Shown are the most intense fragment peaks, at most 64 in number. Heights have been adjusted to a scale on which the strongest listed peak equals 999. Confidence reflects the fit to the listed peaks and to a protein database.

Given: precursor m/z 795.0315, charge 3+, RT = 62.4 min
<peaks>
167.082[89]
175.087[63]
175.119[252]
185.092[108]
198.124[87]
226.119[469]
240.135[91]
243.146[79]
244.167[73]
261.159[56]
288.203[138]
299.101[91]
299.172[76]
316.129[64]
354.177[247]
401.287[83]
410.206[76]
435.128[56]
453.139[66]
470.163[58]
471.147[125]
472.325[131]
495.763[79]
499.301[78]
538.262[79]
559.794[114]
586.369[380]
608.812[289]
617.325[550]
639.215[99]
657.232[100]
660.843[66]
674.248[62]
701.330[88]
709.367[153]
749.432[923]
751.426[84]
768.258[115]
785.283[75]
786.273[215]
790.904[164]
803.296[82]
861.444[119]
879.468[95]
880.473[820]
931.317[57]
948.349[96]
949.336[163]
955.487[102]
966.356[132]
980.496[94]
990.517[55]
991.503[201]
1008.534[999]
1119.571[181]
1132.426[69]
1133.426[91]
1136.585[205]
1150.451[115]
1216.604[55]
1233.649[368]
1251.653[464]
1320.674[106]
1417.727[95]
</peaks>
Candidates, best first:
#1 GSGDGNWEYPSPQQMYNALLR	confident
Elemental formula: C104H151N29O34S
Calculated mass: 2382.0699 Da
Matched intensity: 81%
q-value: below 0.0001
Protein match: Holocytochrome c-type synthase (FUG_LOCUS768, A0A2H3FLP2)
Protein positions: 111-131
Organism: Gibberella zeae
Neutral mass: 2382.073 Da
Residues whose order the peaks leave open: G1-W7
Identified fragments:
<peaks>
167.082[89] int. PS-H2O
175.087[63] unknown
175.119[252] y1
185.092[108] int. PS
198.124[87] int. PQ-CO
226.119[469] int. PQ
240.135[91] unknown
243.146[79] unknown
244.167[73] unknown
261.159[56] unknown
288.203[138] y2
299.101[91] b4-H2O
299.172[76] int. NAL
316.129[64] int. WE
354.177[247] int. PQQ
401.287[83] y3
410.206[76] int. PSPQ
435.128[56] unknown
453.139[66] unknown
470.163[58] b6-H2O
471.147[125] b6-NH3
472.325[131] y4
495.763[79] unknown
499.301[78] unknown
538.262[79] int. PSPQQ
559.794[114] unknown
586.369[380] y5
608.812[289] y10-NH3++
617.325[550] y10++
639.215[99] unknown
657.232[100] b7-NH3
660.843[66] y11++
674.248[62] b7
701.330[88] unknown
709.367[153] y12++
749.432[923] y6
751.426[84] unknown
768.258[115] unknown
785.283[75] b8-H2O
786.273[215] b8-NH3
790.904[164] y13++
803.296[82] b8
861.444[119] unknown
879.468[95] unknown
880.473[820] y7
931.317[57] unknown
948.349[96] b9-H2O
949.336[163] b9-NH3
955.487[102] unknown
966.356[132] b9
980.496[94] unknown
990.517[55] unknown
991.503[201] y8-NH3
1008.534[999] y8
1119.571[181] y9-NH3
1132.426[69] b11-H2O
1133.426[91] b11-NH3
1136.585[205] y9
1150.451[115] b11
1216.604[55] y10-NH3
1233.649[368] y10
1251.653[464] unknown
1320.674[106] y11
1417.727[95] y12
</peaks>

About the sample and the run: Sample from Fusarium graminearum. Proteolysis was carried out with trypsin. The instrument was Q Exactive.